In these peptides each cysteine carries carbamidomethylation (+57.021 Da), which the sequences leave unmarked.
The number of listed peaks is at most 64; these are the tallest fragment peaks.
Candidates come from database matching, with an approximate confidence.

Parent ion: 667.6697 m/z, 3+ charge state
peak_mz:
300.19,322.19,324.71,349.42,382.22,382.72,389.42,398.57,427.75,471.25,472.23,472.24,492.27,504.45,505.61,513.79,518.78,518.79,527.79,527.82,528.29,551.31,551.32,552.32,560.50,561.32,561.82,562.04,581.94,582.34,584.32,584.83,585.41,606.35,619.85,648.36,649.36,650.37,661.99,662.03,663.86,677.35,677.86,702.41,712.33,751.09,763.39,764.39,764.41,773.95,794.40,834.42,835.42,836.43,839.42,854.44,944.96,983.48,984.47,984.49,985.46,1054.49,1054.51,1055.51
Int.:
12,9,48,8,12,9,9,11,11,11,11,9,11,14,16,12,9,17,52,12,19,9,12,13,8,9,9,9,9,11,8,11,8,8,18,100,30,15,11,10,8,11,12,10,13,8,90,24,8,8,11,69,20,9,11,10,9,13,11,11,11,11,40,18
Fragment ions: 551.32 y5; 648.36 y6 +P; 324.71 y6^2; 763.39 y7 +D; 382.22 y7^2; 834.42 y8 +A; 854.44 b7; 427.75 b7^2; 983.48 b8 +E; 492.27 b8^2; 1054.51 b9 +A; 527.79 b9^2; 584.32 b10^2 +L; 619.85 b11^2 +A; 677.35 b12^2 +D; 839.42 b15^2 +PAR; 518.79 b9-H2O^2; 661.99 precursor-H2O^3; 649.36 y6 isotope; 764.39 y7 isotope; 835.42 y8 isotope; 1055.51 b9 isotope
Proposed peptide: FIDHLLDEALADPARASF (0.90)
Molecular formula: C91H137N23O28 | Bonds covered: 8 of 17 | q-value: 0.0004 | Taxon: Homo sapiens | Residues the ladder does not order: F1-D7, A14-R15, A16-F18

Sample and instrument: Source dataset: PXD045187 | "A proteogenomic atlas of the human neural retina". Sample from Homo sapiens. Digested with chymotrypsin. MS used: timsTOF Pro 2. Expect fragment mass errors of up to 0.5 m/z.